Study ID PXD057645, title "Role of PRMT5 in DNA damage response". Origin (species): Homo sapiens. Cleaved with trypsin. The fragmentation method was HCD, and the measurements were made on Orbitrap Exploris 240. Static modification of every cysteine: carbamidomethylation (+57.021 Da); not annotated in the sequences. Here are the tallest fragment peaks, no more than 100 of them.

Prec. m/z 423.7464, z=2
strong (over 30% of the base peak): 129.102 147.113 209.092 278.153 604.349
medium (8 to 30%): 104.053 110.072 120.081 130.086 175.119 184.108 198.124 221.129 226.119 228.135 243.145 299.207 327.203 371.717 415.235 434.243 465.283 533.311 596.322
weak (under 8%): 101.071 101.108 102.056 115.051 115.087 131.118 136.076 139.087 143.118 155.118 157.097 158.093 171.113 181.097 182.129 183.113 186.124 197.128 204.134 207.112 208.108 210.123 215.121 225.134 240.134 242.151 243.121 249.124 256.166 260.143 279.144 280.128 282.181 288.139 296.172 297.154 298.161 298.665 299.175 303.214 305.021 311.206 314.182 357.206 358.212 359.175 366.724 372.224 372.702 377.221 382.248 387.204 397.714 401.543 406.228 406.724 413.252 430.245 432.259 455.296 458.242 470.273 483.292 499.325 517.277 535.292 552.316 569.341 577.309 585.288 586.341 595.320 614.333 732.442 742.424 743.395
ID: NKAVGVMK 99%
Mods: none
Monoisotopic mass: 845.4793 Da
Intensity explained: 59%
Bonds covered: 7 of 7
Species: Homo sapiens
Order taken from the database: none
Identified fragments: 147.113 [y1], 278.153 [y2], 377.221 [y3], 434.243 [y4], 533.311 [y5], 604.349 [y6], 732.442 [y7], 366.724 [y7²⁺], 243.145 [b2], 314.182 [b3], 413.252 [b4], 470.273 [b5], 569.341 [b6], 129.102 [y1-H2O], 130.086 [y1-NH3], 260.143 [y2-H2O], 358.212 [y7-NH3²⁺], 225.134 [b2-H2O], 226.119 [b2-NH3], 296.172 [b3-H2O], 297.154 [b3-NH3], 198.124 [b4-H2O²⁺], 552.316 [b6-NH3], 415.235 [p-NH3²⁺], 228.135 [AVG internal], 256.166 [VGV internal], 288.139 [GVM internal], 299.207 [KAV internal], 327.203 [AVGV internal], 387.204 [VGVM internal], 101.108 [immonium K], 104.053 [immonium M]